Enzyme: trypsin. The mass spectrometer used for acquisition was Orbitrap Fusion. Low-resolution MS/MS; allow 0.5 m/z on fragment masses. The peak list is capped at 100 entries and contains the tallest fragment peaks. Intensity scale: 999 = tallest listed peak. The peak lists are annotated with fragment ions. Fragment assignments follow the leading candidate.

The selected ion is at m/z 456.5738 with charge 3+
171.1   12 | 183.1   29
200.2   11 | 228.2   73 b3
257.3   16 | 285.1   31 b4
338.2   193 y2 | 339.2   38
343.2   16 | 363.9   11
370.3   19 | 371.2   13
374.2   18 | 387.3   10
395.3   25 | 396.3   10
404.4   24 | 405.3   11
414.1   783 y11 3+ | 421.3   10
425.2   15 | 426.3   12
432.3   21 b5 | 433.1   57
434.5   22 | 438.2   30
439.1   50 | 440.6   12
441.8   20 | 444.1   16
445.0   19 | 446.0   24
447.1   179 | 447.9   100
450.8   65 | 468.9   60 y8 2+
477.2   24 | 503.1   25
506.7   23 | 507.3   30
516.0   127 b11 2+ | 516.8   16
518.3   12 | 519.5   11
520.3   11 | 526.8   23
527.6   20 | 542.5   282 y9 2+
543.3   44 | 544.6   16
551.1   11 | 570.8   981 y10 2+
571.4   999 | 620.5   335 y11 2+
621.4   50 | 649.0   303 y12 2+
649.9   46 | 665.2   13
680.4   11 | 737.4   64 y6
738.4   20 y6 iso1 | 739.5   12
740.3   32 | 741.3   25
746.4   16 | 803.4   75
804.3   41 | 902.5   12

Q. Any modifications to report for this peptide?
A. No, nothing to report.

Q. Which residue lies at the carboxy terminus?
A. It is arginine (R).

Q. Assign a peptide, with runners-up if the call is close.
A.
#1 AGVGFQAGVKDYR [99%]

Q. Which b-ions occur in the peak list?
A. b3, b4, b5 and b11.

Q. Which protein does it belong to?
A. Ribulose bisphosphate carboxylase large chain (rbcL, A0A097A054), residues 9 to 21; it is shared, with other genes numbering 2.

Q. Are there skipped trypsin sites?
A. After K10; 1 in total.

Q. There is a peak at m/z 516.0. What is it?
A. m/z 516.0, ion b11 2+, the first 11 residues (AGVGFQAGVKD), charge 2+.